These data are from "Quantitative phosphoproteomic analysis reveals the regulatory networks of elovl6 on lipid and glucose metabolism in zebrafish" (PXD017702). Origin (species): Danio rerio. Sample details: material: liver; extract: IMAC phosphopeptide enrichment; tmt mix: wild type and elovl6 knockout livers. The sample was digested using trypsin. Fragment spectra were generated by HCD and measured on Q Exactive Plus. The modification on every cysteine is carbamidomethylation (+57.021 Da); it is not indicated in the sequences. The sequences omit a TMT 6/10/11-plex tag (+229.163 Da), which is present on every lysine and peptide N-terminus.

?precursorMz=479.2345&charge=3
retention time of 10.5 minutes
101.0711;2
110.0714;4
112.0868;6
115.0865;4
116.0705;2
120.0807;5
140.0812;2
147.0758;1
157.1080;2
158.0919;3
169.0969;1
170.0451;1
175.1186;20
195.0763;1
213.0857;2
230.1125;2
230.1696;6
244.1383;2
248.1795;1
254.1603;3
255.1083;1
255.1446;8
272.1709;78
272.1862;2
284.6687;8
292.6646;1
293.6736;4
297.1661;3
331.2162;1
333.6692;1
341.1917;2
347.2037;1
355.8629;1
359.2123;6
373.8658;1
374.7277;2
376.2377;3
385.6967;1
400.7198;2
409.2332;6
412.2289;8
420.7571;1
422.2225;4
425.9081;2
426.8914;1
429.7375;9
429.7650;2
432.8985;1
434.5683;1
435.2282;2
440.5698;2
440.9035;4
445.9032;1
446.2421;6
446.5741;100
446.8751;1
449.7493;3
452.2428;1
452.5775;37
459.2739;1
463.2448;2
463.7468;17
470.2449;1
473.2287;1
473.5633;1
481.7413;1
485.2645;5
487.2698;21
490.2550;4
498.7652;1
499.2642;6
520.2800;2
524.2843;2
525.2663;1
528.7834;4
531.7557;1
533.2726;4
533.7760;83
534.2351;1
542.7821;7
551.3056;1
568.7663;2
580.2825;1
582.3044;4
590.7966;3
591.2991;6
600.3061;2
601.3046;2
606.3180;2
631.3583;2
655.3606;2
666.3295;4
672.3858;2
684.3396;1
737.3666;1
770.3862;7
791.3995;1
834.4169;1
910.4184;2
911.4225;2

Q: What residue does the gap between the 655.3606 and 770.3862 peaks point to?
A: With a residue mass of 115.0269, aspartate (D) matches the gap of 115.0256.

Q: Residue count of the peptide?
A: It has 10 residues.

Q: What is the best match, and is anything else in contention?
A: {"EQPADRAS(+79.97)PR": "very strong, 99%"}

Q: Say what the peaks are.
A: p-H3PO4 3+ = 446.5741, b8-H3PO4 2+ = 533.7760, y2 = 272.1709, b2 = 487.2698, y1 = 175.1186, b6 2+ = 463.7468, y5-H3PO4 2+ = 284.6687, y4-H3PO4 = 412.2289, y2-NH3 = 255.1446, b5 = 770.3862, b7 2+ = 499.2642, b1 = 359.2123, imm. R-NH3 = 112.0868, tag ion = 230.1696, b9-H3PO4 2+ = 582.3044, b7-H2O 2+ = 490.2550, y1-NH3 = 158.0919, y2-H2O = 254.1603, y3-H3PO4 = 341.1917, imm. Q = 101.0711, b4 = 655.3606, y1-H2O = 157.1080, b2-NH3 = 470.2449, a2 = 459.2739, p-H2O 3+ 13C = 473.5633, p-H2O 3+ = 473.2287, int. PA = 169.0969, a1 = 331.2162

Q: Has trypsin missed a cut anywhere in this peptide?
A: Missed after R6; count 1.

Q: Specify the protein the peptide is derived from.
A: E3 ubiquitin-protein ligase TTC3 isoform X1 (ttc3, A0AC58GKW7), residues 766 to 775.

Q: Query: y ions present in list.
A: y1 and y2.